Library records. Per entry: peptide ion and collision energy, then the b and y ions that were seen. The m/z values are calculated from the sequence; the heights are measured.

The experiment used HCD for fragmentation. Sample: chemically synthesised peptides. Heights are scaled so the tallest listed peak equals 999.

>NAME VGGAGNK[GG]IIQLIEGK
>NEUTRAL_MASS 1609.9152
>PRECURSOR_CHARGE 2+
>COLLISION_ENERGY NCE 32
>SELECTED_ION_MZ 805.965
147.113 = 180 [y1+]
157.097 = 80 [b2+]
204.134 = 959 [y2+]
214.119 = 360 [b3+]
285.156 = 90 [b4+]
333.177 = 949 [y3+]
342.177 = 30 [b5+]
446.261 = 689 [y4+]
456.220 = 120 [b6+]
526.796 = 80 [b10++]
559.345 = 569 [y5+]
578.358 = 70 [y9++]
583.338 = 80 [b11++]
635.380 = 100 [y10++]
663.891 = 130 [y11++]
687.404 = 639 [y6+]
698.358 = 300 [b7+]
699.409 = 190 [y12++]
727.920 = 200 [y13++]
756.431 = 310 [y14++]
800.488 = 999 [y7+]
811.442 = 350 [b8+]
913.572 = 769 [y8+]
924.526 = 300 [b9+]
1052.585 = 160 [b10+]
1155.710 = 330 [y9+]
1165.669 = 220 [b11+]
1269.753 = 120 [y10+]
1278.753 = 130 [b12+]
1326.774 = 260 [y11+]
1397.811 = 30 [y12+]
1407.795 = 70 [b13+]
//

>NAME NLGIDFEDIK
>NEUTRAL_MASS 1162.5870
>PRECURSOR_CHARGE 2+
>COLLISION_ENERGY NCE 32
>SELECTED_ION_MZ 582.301
147.113 = 80 [y1+]
228.134 = 410 [b2+]
260.197 = 180 [y2+]
285.156 = 180 [b3+]
375.224 = 90 [y3+]
398.240 = 10 [b4+]
504.266 = 50 [y4+]
525.279 = 10 [y9++]
651.335 = 160 [y5+]
766.362 = 330 [y6+]
879.446 = 130 [y7+]
936.467 = 999 [y8+]
1049.551 = 20 [y9+]
//

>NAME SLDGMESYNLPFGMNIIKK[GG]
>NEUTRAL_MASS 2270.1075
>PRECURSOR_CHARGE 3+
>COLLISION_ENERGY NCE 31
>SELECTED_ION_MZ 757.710
201.123 = 350 [b2+]
261.156 = 250 [y1+]
316.150 = 100 [b3+]
373.172 = 70 [b4+]
389.251 = 400 [y2+]
502.335 = 340 [y3+]
504.212 = 50 [b5+]
581.326 = 739 [y9++]
615.419 = 130 [y4+]
633.255 = 60 [b6+]
637.868 = 100 [y10++]
720.287 = 30 [b7+]
729.462 = 220 [y5+]
776.421 = 40 [y12++]
819.937 = 50 [y13++]
860.502 = 110 [y6+]
884.459 = 40 [y14++]
917.524 = 350 [y7+]
978.490 = 30 [y16++]
997.393 = 160 [b9+]
1036.003 = 90 [y17++]
1064.592 = 180 [y8+]
1110.477 = 130 [b10+]
1161.645 = 999 [y9+]
1274.729 = 60 [y10+]
1388.772 = 50 [y11+]
//

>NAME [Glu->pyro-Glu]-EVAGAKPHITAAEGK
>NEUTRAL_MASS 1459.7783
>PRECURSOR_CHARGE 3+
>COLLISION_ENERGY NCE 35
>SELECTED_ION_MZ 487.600
147.113 = 500 [y1+]
204.134 = 819 [y2+]
211.108 = 140 [b2+]
282.145 = 340 [b3+]
333.177 = 180 [y3+]
339.166 = 350 [b4+]
386.709 = 390 [b8++]
404.214 = 290 [y4+]
410.203 = 100 [b5+]
413.725 = 130 [y8++]
443.251 = 60 [b9++]
462.251 = 320 [y9++]
475.251 = 360 [y5+]
493.775 = 110 [b10++]
526.298 = 240 [y10++]
529.293 = 130 [b11++]
561.817 = 70 [y11++]
564.812 = 70 [b12++]
576.299 = 999 [y6+]
590.328 = 330 [y12++]
625.846 = 210 [y13++]
629.333 = 30 [b13++]
635.351 = 90 [b7+]
675.380 = 70 [y14++]
689.383 = 310 [y7+]
772.410 = 470 [b8+]
826.442 = 70 [y8+]
923.495 = 400 [y9+]
//

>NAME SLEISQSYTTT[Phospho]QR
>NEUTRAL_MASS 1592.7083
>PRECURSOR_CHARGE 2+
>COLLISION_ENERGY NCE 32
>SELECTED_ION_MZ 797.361
175.119 = 180 [y1+]
201.123 = 799 [b2+]
303.178 = 280 [y2+]
330.166 = 999 [b3+]
443.250 = 150 [b4+]
686.287 = 170 [y5+]
849.350 = 170 [y6+]
936.382 = 290 [y7+]
1009.484 = 340 [b9+]
1151.473 = 529 [y9+]
1264.557 = 180 [y10+]
//

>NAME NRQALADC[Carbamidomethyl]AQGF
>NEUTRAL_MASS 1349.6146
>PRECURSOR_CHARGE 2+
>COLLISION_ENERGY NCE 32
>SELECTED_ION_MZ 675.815
166.086 = 509 [y1+]
223.108 = 250 [y2+]
271.151 = 120 [b2+]
327.688 = 120 [b6++]
351.166 = 110 [y3+]
385.201 = 130 [b7++]
399.210 = 70 [b3+]
465.217 = 130 [b8++]
470.247 = 280 [b4+]
500.735 = 50 [b9++]
583.331 = 669 [b5+]
593.275 = 130 [b11++]
654.368 = 629 [b6+]
769.395 = 999 [b7+]
929.426 = 440 [b8+]
1000.463 = 649 [b9+]
1128.521 = 320 [b10+]
1185.543 = 70 [b11+]
//

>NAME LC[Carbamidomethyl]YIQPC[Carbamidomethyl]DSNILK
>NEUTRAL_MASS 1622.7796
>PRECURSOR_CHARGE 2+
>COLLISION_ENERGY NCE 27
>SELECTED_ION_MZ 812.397
147.113 = 20 [y1+]
260.197 = 30 [y2+]
274.122 = 390 [b2+]
437.185 = 500 [b3+]
473.737 = 10 [y8++]
487.324 = 10 [y4+]
550.269 = 120 [b4+]
574.356 = 50 [y5+]
675.840 = 10 [y11++]
678.328 = 80 [b5+]
689.383 = 20 [y6+]
755.855 = 10 [y12++]
849.413 = 30 [y7+]
946.466 = 999 [y8+]
1074.525 = 170 [y9+]
1187.609 = 140 [y10+]
1350.672 = 140 [y11+]
//

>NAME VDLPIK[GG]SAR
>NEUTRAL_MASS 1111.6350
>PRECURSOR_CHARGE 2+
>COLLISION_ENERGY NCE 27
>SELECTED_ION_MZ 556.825
175.119 = 20 [y1+]
215.103 = 210 [b2+]
246.156 = 20 [y2+]
328.187 = 100 [b3+]
333.188 = 80 [y3+]
344.709 = 10 [y5++]
393.235 = 979 [y6++]
425.239 = 20 [b4+]
449.777 = 450 [y7++]
507.291 = 30 [y8++]
538.324 = 10 [b5+]
575.326 = 120 [y4+]
688.410 = 100 [y5+]
780.461 = 20 [b6+]
785.463 = 999 [y6+]
1013.574 = 80 [y8+]
//

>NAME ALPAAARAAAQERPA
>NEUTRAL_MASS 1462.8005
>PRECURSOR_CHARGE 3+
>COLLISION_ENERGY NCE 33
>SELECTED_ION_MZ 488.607
185.128 = 70 [b2+]
187.108 = 40 [y2+]
343.209 = 20 [y3+]
472.251 = 20 [y4+]
485.265 = 10 [y9++]
520.783 = 60 [y10++]
556.302 = 569 [y11++]
591.821 = 869 [y12++]
600.310 = 20 [y5+]
640.347 = 999 [y13++]
671.347 = 20 [y6+]
813.421 = 20 [y8+]
//

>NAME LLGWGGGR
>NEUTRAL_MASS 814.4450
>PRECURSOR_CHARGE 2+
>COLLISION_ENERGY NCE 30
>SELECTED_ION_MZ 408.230
175.119 = 30 [y1+]
227.175 = 100 [b2+]
284.197 = 30 [b3+]
289.162 = 20 [y3+]
346.183 = 200 [y4+]
532.263 = 120 [y5+]
589.284 = 999 [y6+]
702.368 = 180 [y7+]
//